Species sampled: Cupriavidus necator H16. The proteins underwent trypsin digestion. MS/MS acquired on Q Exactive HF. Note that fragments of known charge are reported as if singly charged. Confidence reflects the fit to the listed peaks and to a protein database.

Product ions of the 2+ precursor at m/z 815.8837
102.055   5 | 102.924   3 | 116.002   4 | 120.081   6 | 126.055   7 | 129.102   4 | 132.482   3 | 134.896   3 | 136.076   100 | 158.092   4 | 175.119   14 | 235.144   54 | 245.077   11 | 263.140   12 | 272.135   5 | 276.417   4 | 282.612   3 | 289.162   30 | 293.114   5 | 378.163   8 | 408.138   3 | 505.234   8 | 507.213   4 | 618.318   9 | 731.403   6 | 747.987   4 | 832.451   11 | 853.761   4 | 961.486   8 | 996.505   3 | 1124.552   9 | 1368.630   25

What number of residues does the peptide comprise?
Length: 13 residues.

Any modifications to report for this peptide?
None.

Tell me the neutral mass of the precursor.
Evaluating 2 × (m/z − 1.00728) gives 1629.753 Da.

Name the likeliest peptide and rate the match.
YVDEYETLLTDNR
Confidence in the match: 0.99

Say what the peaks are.
102.055 imm E
136.076 imm Y
158.092 y1-NH3
175.119 y1
235.144 a2
245.077 int. DE
263.140 b2
272.135 y2-NH3
289.162 y2
293.114 int. EY
378.163 b3
408.138 int. DEY
505.234 y4
507.213 b4
618.318 y5
731.403 y6
832.451 y7
961.486 y8
1124.552 y9
1368.630 y11

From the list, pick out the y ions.
y1, y2, y4, y5, y6, y7, y8, y9 and y11.

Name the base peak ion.
m/z: 136.076 | Ion: imm Y | Description: the immonium ion of tyrosine

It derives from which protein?
NADH-quinone oxidoreductase subunit D (nuoD, Q0KCS7), residues 206 to 218.

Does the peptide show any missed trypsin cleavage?
None were missed.